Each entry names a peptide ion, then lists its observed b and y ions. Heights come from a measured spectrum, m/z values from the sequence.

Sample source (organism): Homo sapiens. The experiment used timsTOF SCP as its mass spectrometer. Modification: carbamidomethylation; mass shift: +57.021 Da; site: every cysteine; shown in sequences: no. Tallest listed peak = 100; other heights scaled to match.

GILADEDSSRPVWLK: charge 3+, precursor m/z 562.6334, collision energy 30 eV
446.276 28 y3
486.785 23 y8++
608.820 53 y10++
642.397 11 y5
666.333 100 y11++
701.852 57 y12++
758.394 31 y13++
801.362 25 b8
1087.589 23 y9
1141.548 15 b11

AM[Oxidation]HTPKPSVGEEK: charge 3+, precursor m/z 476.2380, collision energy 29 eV
276.155 100 y2
457.186 72 b4
462.219 67 y4
536.288 77 y10++
561.288 56 y5
648.320 75 y6
745.373 23 y7

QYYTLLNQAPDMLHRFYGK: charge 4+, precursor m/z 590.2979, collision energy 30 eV
292.129 41 b2
404.217 45 y6++
455.193 22 b3
460.759 34 y7++
514.266 32 y4
526.279 25 y8++
556.240 31 b4
583.792 37 y9++
632.319 100 y10++
667.837 37 y11++
669.324 35 b5
670.367 34 y5
731.867 21 y12++
782.408 26 b6
788.888 3 y13++
807.426 22 y6
845.430 29 y14++
920.510 12 y7
1024.510 34 b8
1051.551 31 y8
1263.630 7 y10

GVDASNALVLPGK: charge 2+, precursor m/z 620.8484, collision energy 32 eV
272.124 43 b3
301.187 86 y3
343.161 29 b4
414.271 100 y4
430.193 77 b5
513.340 38 y5
544.236 38 b6
615.273 34 b7
626.424 58 y6
697.461 47 y7
728.357 36 b8
811.504 39 y8
827.426 83 b9
898.536 29 y9
940.510 37 b10
969.573 44 y10
1084.600 50 y11

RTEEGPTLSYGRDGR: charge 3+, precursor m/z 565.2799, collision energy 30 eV
387.199 35 b3
516.241 68 b4
573.263 44 b5
654.321 94 y12++
718.842 24 y13++
723.353 40 y6
731.850 91 b13++
771.363 50 b7
810.385 61 y7
923.469 100 y8
971.479 44 b9

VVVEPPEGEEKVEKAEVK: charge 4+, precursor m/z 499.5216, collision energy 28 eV
298.213 62 b3
375.224 34 y3
427.255 38 b4
446.261 57 y4
524.308 40 b5
530.306 85 y9++
574.356 46 y5
623.338 62 y11++
687.859 39 y12++
703.398 40 y6
736.386 100 y13++
784.912 50 y14++
802.467 43 y7
1059.604 48 y9

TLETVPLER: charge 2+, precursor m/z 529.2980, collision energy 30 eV
304.162 32 y2
344.182 78 b3
445.229 29 b4
514.298 66 y4
613.367 76 y5
714.414 72 y6
843.457 100 y7
956.541 32 y8